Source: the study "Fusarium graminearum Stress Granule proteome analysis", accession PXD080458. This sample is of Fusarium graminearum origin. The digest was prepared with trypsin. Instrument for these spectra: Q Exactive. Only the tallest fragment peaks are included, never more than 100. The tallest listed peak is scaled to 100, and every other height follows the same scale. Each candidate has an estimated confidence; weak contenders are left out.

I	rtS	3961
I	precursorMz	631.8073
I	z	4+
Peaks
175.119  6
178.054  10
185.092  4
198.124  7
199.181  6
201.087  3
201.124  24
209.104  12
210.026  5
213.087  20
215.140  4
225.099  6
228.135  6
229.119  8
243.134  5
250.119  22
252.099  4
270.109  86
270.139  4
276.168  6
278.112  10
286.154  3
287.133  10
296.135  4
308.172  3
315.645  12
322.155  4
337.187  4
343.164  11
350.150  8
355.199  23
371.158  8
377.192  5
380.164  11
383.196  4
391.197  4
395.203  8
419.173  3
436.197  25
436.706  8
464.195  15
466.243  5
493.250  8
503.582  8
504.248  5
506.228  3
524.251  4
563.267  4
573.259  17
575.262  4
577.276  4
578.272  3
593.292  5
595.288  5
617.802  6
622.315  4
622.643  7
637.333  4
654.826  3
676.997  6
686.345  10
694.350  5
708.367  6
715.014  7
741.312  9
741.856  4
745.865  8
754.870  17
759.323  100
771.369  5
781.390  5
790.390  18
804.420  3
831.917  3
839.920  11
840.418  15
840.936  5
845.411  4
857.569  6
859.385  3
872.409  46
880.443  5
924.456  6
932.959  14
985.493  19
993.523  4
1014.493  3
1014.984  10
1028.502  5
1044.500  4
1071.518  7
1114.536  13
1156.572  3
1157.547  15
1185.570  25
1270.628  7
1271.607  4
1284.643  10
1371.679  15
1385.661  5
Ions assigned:
- 175.119: y1 +R
- 276.168: y2 +T
- 436.197: y3 +C[Carbamidomethyl]
- 573.259: y4 +H
- 287.133: y4++
- 315.645: y5++ +G
- 759.323: y6 +E
- 380.164: y6++
- 872.409: y7 +I
- 436.706: y7++
- 985.493: y8 +L
- 493.250: y8++
- 1114.536: y9 +E
- 1185.570: y10 +A
- 593.292: y10++
- 1284.643: y11 +V
- 1371.679: y12 +S
- 686.345: y12++
- 754.870: y13++ +H
- 503.582: y13+++
- 790.390: y14++ +A
- 839.920: y15++ +V
- 932.959: y16++ +W
- 622.315: y16+++
- 1014.493: y17++ +Y
- 1071.518: y18++ +N
- 270.109: b3 +GPD
- 383.196: b4 +I
- 577.276: b10++
- 419.173: y3-NH3
- 741.312: y6-H2O
- 371.158: y6-H2O++
- 745.865: y13-H2O++
- 781.390: y14-H2O++
- 924.456: y16-NH3++
- 252.099: b3-H2O
- 355.199: a4
- 185.092: internal PD-CO
- 201.087: internal AE
- 201.124: internal DI-CO
- 209.104: internal AH
- 213.087: internal PD
- 215.140: internal EL-CO
- 225.099: internal HS
- 228.135: internal IN
- 229.119: internal DI
- 243.134: internal EL
- 250.119: internal NY-CO
- 278.112: internal NY
- 286.154: internal WV
- 296.135: internal AHS
- 308.172: internal VAH
- 322.155: internal YW-CO
- 343.164: internal DIN
- 350.150: internal YW
- 391.197: internal INY
- 395.203: internal VAHS
- 464.195: internal NYW
- 506.228: internal DINY
- 563.267: internal NYWV
- 840.418: y15++ 13C
Putative peptide: GPDINYWVAHSVAELIEGHC[Carbamidomethyl]TR
Confidence: 0.99
Other possibilities: none in contention
Chemical formula: C111H166N32O34S
Error: +1.4 ppm
Bond coverage: 19 of 21
Neutral mass: 2523.200 Da